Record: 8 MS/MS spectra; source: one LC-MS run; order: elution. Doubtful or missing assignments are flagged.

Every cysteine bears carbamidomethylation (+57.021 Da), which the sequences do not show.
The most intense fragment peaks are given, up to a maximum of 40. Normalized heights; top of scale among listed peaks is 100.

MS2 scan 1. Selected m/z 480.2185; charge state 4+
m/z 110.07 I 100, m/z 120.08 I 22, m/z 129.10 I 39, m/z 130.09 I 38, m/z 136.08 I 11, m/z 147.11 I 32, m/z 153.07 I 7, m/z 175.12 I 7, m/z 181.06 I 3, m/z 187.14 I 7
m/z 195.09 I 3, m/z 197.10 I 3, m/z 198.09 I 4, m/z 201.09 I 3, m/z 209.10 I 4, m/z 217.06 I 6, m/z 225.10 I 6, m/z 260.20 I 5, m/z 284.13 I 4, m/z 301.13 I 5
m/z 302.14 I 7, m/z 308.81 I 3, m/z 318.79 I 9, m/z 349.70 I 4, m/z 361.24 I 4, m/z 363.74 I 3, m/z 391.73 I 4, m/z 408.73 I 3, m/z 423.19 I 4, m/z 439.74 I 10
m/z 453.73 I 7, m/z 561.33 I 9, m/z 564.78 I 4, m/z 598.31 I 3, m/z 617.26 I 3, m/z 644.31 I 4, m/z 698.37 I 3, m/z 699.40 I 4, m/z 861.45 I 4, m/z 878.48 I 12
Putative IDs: {"M(+15.99)NFSHGTHEYHAETIK": "90%"}
Backbone bonds with an ion: 6 of 15
Fragment matches: 147.11 is y1 | 260.20 is y2 | 361.24 is y3 | 561.33 is y5 | 698.37 is y6 | 349.70 is y6^2 | 861.45 is y7 | 129.10 is y1-H2O | 130.09 is y1-NH3 | 198.09 is b2-CH4SO | 197.10 is internal SH-CO | 201.09 is internal AE | 209.10 is internal HA | 225.10 is internal SH | 301.13 is internal YH | 302.14 is internal AET | 110.07 is immonium H | 120.08 is immonium F | 136.08 is immonium Y

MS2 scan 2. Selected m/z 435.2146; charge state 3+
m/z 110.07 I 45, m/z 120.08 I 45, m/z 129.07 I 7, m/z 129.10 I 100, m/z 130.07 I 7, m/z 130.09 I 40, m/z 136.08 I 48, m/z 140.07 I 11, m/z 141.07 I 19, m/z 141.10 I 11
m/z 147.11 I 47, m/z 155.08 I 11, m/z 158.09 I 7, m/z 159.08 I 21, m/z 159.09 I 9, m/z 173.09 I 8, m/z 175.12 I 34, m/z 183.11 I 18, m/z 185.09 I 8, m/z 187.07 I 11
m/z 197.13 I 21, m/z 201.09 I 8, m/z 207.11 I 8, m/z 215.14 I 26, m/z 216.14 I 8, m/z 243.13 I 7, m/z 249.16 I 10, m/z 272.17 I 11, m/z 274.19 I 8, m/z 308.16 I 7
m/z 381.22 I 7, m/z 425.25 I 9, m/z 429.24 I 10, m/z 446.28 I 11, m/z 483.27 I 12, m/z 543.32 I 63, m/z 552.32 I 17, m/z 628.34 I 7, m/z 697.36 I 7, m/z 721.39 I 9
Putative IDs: {"ETAENYLGHAAK": "60%"}
Fragment matches: 147.11 is y1 | 483.27 is y5 | 129.10 is y1-H2O | 130.09 is y1-NH3 | 110.07 is immonium H | 136.08 is immonium Y

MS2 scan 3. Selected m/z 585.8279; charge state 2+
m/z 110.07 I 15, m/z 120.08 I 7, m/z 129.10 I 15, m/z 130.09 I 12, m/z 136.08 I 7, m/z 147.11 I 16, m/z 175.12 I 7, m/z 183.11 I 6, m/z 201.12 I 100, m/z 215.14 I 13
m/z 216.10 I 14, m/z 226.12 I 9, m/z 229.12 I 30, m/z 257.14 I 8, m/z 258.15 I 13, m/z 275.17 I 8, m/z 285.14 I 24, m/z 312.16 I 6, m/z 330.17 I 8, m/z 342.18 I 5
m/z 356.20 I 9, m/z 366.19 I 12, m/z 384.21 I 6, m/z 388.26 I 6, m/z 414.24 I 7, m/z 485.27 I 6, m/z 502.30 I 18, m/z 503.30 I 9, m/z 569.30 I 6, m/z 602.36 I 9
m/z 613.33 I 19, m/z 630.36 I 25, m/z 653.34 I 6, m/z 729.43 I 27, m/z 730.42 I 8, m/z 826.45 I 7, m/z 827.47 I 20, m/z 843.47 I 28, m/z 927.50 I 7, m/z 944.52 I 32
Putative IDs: {"ELTPQVVSAAR": "90%"}
Backbone bonds with an ion: 5 of 10
From protein: Vinculin (VCL, A0A5F9D1N8)
Fragment matches: 175.12 is y1 | 503.30 is y5 | 602.36 is y6 | 730.42 is y7 | 827.47 is y8 | 414.24 is y8^2 | 215.14 is a2

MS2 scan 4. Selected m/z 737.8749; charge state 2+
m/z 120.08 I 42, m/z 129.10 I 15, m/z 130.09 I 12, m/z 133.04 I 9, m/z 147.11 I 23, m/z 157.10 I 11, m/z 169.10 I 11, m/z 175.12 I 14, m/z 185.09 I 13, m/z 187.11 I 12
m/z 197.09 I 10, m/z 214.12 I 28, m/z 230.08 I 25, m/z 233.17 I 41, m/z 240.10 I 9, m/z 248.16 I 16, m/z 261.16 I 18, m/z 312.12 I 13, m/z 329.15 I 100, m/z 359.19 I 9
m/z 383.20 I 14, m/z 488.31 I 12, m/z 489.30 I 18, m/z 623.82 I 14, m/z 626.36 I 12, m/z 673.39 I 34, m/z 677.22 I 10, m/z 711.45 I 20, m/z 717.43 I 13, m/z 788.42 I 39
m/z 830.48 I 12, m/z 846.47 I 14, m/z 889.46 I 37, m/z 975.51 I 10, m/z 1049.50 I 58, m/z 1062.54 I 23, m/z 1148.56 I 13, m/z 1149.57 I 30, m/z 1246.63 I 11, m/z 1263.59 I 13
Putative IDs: {"LDPSSEETQTLVR": "99%"}
Backbone bonds with an ion: 7 of 12
From protein: Elongation factor 1-gamma (EEF1G, P29694)
Fragment matches: 175.12 is y1 | 717.43 is y6 | 846.47 is y7 | 975.51 is y8 | 1062.54 is y9 | 1149.57 is y10 | 1246.63 is y11 | 623.82 is y11^2

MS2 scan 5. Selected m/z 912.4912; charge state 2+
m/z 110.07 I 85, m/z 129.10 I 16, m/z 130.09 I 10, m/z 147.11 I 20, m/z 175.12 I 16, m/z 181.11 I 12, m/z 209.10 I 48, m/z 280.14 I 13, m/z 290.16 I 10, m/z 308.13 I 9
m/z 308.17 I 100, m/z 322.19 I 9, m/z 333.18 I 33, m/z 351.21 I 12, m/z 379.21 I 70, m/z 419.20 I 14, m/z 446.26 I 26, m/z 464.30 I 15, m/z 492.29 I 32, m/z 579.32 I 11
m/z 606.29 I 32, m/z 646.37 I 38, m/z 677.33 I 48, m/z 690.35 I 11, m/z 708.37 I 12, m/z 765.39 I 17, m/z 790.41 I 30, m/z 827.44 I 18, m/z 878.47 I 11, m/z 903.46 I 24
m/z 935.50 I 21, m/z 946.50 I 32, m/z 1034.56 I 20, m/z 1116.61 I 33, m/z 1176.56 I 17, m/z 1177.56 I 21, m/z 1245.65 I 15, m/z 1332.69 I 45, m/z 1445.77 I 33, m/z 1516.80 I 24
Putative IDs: {"VAHALSEGLGVIACIGEK": "99%"}
Backbone bonds with an ion: 15 of 17
From protein: Triosephosphate isomerase (TPI1, P00939)
Fragment matches: 147.11 is y1 | 333.18 is y3 | 446.26 is y4 | 606.29 is y5 | 677.33 is y6 | 790.41 is y7 | 946.50 is y9 | 1116.61 is y11 | 1245.65 is y12 | 1332.69 is y13 | 1445.77 is y14 | 1516.80 is y15 | 827.44 is y16^2 | 308.17 is b3 | 379.21 is b4 | 492.29 is b5 | 579.32 is b6 | 708.37 is b7 | 765.39 is b8 | 878.47 is b9 | 935.50 is b10 | 1034.56 is b11 | 129.10 is y1-H2O | 130.09 is y1-NH3 | 290.16 is b3-H2O | 690.35 is b7-H2O | 351.21 is a4 | 464.30 is a5 | 181.11 is internal AH-CO | 209.10 is internal AH | 280.14 is internal AHA | 322.19 is internal HAL | 110.07 is immonium H

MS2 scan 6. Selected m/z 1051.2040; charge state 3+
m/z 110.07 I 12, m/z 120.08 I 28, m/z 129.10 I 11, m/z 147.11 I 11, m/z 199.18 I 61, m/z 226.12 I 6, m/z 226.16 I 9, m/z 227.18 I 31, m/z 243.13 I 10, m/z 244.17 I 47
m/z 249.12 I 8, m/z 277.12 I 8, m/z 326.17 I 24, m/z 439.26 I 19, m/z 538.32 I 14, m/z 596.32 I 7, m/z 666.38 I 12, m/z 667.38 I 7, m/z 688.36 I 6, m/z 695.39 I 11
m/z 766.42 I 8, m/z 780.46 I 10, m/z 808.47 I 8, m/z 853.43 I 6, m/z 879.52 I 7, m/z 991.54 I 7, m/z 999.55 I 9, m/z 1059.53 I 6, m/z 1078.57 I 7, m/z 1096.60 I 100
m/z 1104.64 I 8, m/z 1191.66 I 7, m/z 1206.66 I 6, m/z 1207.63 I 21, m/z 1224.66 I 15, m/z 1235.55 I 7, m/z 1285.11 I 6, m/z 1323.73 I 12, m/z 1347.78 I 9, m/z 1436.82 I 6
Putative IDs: {"IIFEDDQCLAFHDISPQAPTHFLVIPK": "60%"}
Fragment matches: 147.11 is y1 | 244.17 is y2 | 1347.78 is y12 | 227.18 is b2 | 129.10 is y1-H2O | 226.16 is y2-H2O | 1104.64 is y10-H2O | 199.18 is a2 | 596.32 is internal PTHFL | 695.39 is internal PTHFLV | 110.07 is immonium H | 120.08 is immonium F

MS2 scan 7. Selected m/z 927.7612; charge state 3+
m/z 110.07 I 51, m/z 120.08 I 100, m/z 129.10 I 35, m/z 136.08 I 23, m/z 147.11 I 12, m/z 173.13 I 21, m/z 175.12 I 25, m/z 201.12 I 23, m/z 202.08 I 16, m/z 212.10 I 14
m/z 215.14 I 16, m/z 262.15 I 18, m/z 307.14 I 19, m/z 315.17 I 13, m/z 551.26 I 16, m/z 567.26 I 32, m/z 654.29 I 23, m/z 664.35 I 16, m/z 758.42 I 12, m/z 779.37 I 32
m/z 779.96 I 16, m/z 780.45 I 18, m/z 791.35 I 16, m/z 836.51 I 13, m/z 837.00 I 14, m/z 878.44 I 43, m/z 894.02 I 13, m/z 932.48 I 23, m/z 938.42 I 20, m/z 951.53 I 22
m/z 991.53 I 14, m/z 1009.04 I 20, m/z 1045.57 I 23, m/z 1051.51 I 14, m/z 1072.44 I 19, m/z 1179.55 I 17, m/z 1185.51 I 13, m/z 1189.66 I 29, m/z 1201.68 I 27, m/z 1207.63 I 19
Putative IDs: {"EGIDKDFTLNDFGFMIFHSPYCK": "90%"}
Backbone bonds with an ion: 7 of 22
From protein: Hydroxymethylglutaryl-CoA synthase (HMGCS1, G1SJY8)
Fragment matches: 147.11 is y1 | 307.14 is y2 | 567.26 is y4 | 654.29 is y5 | 791.35 is y6 | 938.42 is y7 | 1051.51 is y8 | 129.10 is y1-H2O | 110.07 is immonium H | 120.08 is immonium F | 136.08 is immonium Y

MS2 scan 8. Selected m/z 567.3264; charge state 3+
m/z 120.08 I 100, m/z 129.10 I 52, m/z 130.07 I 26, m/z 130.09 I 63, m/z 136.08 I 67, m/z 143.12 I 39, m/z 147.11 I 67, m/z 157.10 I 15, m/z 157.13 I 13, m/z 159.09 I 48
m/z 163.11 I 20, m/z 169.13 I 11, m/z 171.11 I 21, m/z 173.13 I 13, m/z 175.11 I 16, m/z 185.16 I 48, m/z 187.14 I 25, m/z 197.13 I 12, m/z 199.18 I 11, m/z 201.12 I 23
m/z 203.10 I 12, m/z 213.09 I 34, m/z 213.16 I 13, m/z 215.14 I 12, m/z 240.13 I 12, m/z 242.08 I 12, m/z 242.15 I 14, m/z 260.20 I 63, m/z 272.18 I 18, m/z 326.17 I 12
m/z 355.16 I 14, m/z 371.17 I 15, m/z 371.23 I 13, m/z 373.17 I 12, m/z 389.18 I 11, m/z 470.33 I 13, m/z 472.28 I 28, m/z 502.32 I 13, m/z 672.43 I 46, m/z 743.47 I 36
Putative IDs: {"TTWISPGTLAGLLELK": "90%"}
Backbone bonds with an ion: 7 of 15
Fragment matches: 147.11 is y1 | 260.20 is y2 | 502.32 is y4 | 672.43 is y6 | 743.47 is y7 | 203.10 is b2 | 389.18 is b3 | 129.10 is y1-H2O | 130.09 is y1-NH3 | 371.23 is y3-H2O | 371.17 is b3-H2O | 175.11 is a2 | 242.15 is internal LAG | 159.09 is immonium W

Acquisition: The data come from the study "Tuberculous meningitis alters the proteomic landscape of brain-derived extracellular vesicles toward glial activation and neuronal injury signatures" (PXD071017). The sample was prepared from Oryctolagus cuniculus. Brain tissue EVs isolated by differential centrifugation and size exclusion chromatography; SDS solubilization, trypsin/LysC digestion, C18 desalting; nanoLC-MS/MS on Orbitrap Exploris 240, 110 min gradient, label-free. Sample details: material: brain-derived extracellular vesicles. Digestion protease: trypsin. Which instrument? Orbitrap Exploris 240.